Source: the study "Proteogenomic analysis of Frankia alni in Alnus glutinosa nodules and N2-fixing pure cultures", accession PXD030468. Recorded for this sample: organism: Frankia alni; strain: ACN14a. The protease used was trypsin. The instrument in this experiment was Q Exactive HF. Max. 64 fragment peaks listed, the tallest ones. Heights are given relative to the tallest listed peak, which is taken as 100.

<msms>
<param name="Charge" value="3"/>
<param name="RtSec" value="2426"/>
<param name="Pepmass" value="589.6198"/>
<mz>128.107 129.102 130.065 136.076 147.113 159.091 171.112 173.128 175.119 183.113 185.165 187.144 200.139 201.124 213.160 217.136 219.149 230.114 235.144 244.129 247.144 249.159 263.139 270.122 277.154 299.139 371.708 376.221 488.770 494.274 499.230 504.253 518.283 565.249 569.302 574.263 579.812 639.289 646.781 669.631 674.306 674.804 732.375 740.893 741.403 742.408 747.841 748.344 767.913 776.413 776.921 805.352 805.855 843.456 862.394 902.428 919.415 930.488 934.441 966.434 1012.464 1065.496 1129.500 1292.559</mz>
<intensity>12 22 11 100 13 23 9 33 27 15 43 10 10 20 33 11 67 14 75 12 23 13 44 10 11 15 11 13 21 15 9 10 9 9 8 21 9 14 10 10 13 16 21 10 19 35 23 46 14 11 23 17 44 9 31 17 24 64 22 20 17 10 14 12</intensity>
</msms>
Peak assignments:
147.113,y1+ +K
569.302,y5+
732.375,y6+ +Y
966.434,y8+ +SM(+15.99)
1129.500,y9+ +Y
565.249,y9++
1292.559,y10+ +Y
646.781,y10++
263.139,b2+ +VY
376.221,b3+ +I
129.102,y1-H2O+
494.274,y4-H2O+
1065.496,y9-CH4SO+
235.144,a2+
136.076,imm(Y)
ID: VYIVYYSM(+15.99)YGHVEK, high, 99%
Calculated mass: 1765.8385 Da
Mass error: -0.6 ppm
Intensity explained: 28%
Backbone bonds with an ion: 8 of 13
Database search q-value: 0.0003
Stretches of unproven order: V1-Y2, S7-M8, G10-E13